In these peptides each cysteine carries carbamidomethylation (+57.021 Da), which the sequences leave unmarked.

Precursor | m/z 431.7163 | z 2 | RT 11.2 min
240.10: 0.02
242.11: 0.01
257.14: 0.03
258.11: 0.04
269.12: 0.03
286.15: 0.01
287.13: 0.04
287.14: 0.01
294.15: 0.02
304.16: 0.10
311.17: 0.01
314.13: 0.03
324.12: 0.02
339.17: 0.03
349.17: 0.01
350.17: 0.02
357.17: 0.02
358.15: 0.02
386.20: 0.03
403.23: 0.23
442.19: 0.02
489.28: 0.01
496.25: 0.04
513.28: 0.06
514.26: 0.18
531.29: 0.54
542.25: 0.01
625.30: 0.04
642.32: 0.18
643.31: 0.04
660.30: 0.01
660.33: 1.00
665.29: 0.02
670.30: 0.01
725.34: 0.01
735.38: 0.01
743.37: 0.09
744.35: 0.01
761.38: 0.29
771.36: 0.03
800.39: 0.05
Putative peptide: TTEQVER, 99%
PTMs: none | Calculated monoisotopic mass: 861.4192 Da | Bond coverage: 5 of 6 | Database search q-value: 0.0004 | From protein: Elongation factor P (efp, B8H1A0) | Protein positions: 57-63 | Protein's organism: Caulobacter vibrioides | Neutral mass: 861.418 Da | Stretches of unproven order: E6-R7
Marked peaks:
mz,ion
304.16,y2
403.23,y3
531.29,y4
660.33,y5
761.38,y6
286.15,y2-H2O
287.13,y2-NH3
386.20,y3-NH3
513.28,y4-H2O
514.26,y4-NH3
257.14,y4-H2O^2
642.32,y5-H2O
643.31,y5-NH3
743.37,y6-H2O
744.35,y6-NH3
314.13,b3-H2O
442.19,b4-H2O
670.30,b6-H2O
240.10,internal EQ-H2O
258.11,internal EQ
339.17,internal EQV-H2O
357.17,internal EQV

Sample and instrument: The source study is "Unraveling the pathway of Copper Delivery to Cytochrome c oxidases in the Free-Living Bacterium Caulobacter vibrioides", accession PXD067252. Organism of origin: Caulobacter vibrioides NA1000. Sample details: strain: NA1000; material: whole cells. Digestion enzyme: trypsin. What were the spectra measured on? timsTOF Pro.